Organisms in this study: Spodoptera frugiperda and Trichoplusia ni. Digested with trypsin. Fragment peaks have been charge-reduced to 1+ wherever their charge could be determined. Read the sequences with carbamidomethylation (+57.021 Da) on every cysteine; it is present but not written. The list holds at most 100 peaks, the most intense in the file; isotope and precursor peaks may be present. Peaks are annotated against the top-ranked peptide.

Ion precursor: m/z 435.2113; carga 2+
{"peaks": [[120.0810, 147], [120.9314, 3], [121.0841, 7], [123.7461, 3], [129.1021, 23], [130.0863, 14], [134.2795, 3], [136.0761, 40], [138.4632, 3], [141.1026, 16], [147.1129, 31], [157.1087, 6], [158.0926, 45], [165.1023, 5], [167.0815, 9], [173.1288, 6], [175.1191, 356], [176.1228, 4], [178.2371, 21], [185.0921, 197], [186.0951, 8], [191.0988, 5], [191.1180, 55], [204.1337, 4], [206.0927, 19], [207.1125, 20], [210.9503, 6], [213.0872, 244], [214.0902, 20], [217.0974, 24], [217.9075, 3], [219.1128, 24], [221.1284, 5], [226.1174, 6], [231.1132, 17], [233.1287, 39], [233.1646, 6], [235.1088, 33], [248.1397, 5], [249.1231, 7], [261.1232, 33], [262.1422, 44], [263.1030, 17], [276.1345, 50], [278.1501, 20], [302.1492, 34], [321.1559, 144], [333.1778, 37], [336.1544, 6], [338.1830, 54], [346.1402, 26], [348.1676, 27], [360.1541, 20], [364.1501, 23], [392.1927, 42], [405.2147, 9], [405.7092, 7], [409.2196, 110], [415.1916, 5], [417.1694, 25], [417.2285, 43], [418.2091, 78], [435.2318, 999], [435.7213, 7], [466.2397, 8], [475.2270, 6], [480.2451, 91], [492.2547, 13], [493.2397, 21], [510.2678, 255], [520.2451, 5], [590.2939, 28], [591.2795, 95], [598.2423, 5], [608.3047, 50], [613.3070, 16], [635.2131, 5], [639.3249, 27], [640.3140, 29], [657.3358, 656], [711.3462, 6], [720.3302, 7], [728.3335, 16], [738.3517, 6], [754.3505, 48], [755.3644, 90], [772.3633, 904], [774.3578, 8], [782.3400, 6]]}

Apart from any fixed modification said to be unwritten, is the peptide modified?
No modification to report.

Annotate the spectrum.
772.3633	y6+
657.3358	y5+
175.1191	y1+
510.2678	y4+
213.0872	b2+
185.0921	a2+
120.0810	F immonium
321.1559	y2-NH3+
409.2196	y3+
338.1830	y2+
754.3505	y6-H2O+
158.0926	y1-NH3+
392.1927	y3-NH3+
136.0761	Y immonium
235.1088	int AY
640.3140	y5-NH3+
639.3249	y5-H2O+
346.1402	int DFT-H2O
364.1501	int DFT
493.2397	y4-NH3+
360.1541	b3+
214.0902	b2+ iso1
207.1125	int AY-CO
263.1030	int DF
231.1132	int FT-H2O
492.2547	y4-H2O+
186.0951	a2+ iso1
121.0841	F immonium iso1
249.1231	int FT
336.1544	int TAY
157.1087	y1-H2O+
221.1284	int FT-CO
176.1228	y1+ iso1

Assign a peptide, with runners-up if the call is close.
#1 PDFTAYR (confidence 99%)

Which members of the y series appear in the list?
y1, y2, y3, y4, y5 and y6.

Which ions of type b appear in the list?
b2 and b3.